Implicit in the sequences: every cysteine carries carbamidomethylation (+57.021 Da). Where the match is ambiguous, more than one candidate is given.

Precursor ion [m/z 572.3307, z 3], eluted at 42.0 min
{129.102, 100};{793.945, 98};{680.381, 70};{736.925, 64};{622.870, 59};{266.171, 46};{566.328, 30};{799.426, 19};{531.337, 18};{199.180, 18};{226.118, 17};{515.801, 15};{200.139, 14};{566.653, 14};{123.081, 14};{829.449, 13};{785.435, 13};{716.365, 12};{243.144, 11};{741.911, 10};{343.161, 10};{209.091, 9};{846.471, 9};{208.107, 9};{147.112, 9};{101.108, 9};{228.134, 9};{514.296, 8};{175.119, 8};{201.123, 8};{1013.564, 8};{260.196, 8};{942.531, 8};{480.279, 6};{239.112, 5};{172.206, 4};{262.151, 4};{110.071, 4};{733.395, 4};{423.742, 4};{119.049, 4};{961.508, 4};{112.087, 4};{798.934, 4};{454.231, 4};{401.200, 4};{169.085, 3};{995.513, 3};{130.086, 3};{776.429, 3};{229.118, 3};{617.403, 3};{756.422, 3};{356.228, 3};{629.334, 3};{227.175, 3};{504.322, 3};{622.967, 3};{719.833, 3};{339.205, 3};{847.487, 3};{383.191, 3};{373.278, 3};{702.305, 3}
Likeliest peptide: KNIDLTAIISDLRSR (prob. 0.99)
Modified residues: none | Monoisotopic mass: 1713.9737 Da | Precursor error: -2.0 ppm | Share of listed intensity explained: 72% | Bond coverage: 12 of 14 | Protein match: Outer dense fiber protein 2 (ODF2, Q5BJF6) | Position in protein: 623-637 | Species: Homo sapiens
Peak assignments:
* 175.119 = y1
* 262.151 = y2
* 531.337 = y4
* 266.171 = y4(2+)
* 733.395 = y6
* 846.471 = y7
* 423.742 = y7(2+)
* 480.279 = y8(2+)
* 515.801 = y9(2+)
* 566.328 = y10(2+)
* 622.870 = y11(2+)
* 680.381 = y12(2+)
* 736.925 = y13(2+)
* 793.945 = y14(2+)
* 243.144 = b2
* 356.228 = b3
* 756.422 = b7
* 629.334 = y5-NH3
* 716.365 = y6-NH3
* 829.449 = y7-NH3
* 942.531 = y8-NH3
* 1013.564 = y9-NH3
* 785.435 = y14-NH3(2+)
* 226.118 = b2-NH3
* 339.205 = b3-NH3
* 454.231 = b4-NH3
* 101.108 = a1
* 566.653 = precursor-NH3(3+)
* 199.180 = II-CO internal
* 200.139 = NI-CO internal
* 201.123 = IS internal
* 227.175 = II internal
* 228.134 = NI internal
* 229.118 = ID internal
* 343.161 = NID internal
* 401.200 = DLTA internal
* 112.087 = Imm-R-NH3

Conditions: Species sampled: Homo sapiens. Experimental condition: material: ejaculated spermatozoa. The digesting enzyme was trypsin. Tandem mass spectra were obtained by HCD.